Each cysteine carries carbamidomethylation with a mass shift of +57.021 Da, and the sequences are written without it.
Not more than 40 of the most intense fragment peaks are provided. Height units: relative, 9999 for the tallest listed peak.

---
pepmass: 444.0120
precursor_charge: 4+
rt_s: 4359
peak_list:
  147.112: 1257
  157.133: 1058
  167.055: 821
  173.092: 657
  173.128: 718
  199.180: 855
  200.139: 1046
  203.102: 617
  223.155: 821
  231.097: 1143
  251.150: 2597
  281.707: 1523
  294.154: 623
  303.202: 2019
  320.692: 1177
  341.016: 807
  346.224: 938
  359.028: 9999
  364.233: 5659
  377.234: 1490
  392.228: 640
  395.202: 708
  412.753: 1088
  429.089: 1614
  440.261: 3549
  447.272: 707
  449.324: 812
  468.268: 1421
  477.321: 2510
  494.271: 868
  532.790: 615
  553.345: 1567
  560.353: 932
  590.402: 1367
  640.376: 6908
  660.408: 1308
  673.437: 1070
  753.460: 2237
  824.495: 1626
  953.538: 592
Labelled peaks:
m/z 147.112: y1 +K
m/z 303.202: y3 +GV
m/z 440.261: y4 +H
m/z 553.345: y5 +I
m/z 640.376: y6 +S
m/z 320.692: y6++
m/z 753.460: y7 +L
m/z 377.234: y7++
m/z 824.495: y8 +A
m/z 412.753: y8++
m/z 953.538: y9 +E
m/z 364.233: b3 +ILH
m/z 477.321: b4 +L
m/z 590.402: b5 +L
m/z 346.224: b6++ +T
m/z 468.268: y9-H2O++
m/z 532.790: y10-H2O++
m/z 673.437: b6-H2O
m/z 199.180: a2
m/z 449.324: a4
m/z 203.102: int. TQ(deam)-CO
m/z 223.155: int. LH-CO
m/z 231.097: int. TQ(deam)
m/z 251.150: int. LH
m/z 294.154: int. HGV
m/z 395.202: int. SIHG
Best hit: ILHLLTQ(deam)EALSIHGVK
Estimated confidence: strong, 95%
Mods: deamidation on Q7; Elemental formula: C81H137N21O23; Theoretical neutral mass: 1772.0196 Da; Share of listed intensity explained: 67%; Bonds covered: 12 of 15; Species: Homo sapiens; Precursor neutral mass: 1772.019 Da

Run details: Species sampled: Homo sapiens. Conditions of this sample: strain: NB4; material: cells; medium: RPMI-1640; method: label-free nanoLC-MS/MS, Q Exactive, Top10 HCD. The digestion used trypsin. The fragmentation method was HCD.